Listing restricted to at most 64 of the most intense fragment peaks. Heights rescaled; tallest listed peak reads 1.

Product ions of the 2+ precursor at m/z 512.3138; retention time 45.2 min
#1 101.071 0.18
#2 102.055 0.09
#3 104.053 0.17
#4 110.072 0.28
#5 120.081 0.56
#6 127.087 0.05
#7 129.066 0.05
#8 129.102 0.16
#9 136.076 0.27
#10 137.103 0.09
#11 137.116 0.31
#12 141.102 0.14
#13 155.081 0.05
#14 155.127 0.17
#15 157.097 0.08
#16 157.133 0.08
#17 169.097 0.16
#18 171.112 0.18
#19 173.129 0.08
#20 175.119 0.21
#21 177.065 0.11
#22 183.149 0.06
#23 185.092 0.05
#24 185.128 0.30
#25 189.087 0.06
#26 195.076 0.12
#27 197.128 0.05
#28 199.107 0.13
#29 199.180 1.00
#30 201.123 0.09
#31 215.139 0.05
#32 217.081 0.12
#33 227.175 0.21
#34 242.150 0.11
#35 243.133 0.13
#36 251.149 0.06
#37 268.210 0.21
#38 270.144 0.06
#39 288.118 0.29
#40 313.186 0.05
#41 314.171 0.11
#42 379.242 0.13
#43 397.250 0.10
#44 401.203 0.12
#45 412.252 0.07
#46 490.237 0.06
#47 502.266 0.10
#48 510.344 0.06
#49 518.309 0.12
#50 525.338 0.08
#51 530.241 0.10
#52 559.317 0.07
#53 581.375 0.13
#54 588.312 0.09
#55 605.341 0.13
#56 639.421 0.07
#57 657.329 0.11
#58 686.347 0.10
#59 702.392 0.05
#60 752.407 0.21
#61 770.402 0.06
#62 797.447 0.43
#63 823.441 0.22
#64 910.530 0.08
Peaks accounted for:
y1 155.127
y2 268.210
y3 397.250
y4 510.344
y5 581.375
y7 797.447
y8 910.530
b2 227.175
y1-H2O 137.116
y3-H2O 379.242
a2 199.180
internal-SEA 288.118
internal-EAL 314.171
internal-LSEA 401.203
immonium E 102.055
Ranking:
#1 LLSEALELK[Label:13C(6)15N(2)] - 0.99
Modifications: a heavy SILAC label on K9
Monoisotopic mass: 1022.6103 Da
Error: +2.7 ppm
Explained intensity: 36%
Bonds covered: 7 of 8
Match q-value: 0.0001
Protein: Transcription elongation factor A N-terminal and central domain-containing protein 2 (TCEANC2, Q96MN5)
Location: 138-146
Organism: Homo sapiens
Precursor neutral mass: 1022.613 Da

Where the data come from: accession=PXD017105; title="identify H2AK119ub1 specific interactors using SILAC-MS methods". The sample was sourced from Homo sapiens. Sample details: strain: HEK293T; material: nuclear extract pull-down; extract: mononucleosome pull-down, in-gel digest; bait: H2AK119ub1 mononucleosome and unmodified H2A mononucleosome mixed. Digested with trypsin. How were the spectra acquired? On Q Exactive, using HCD.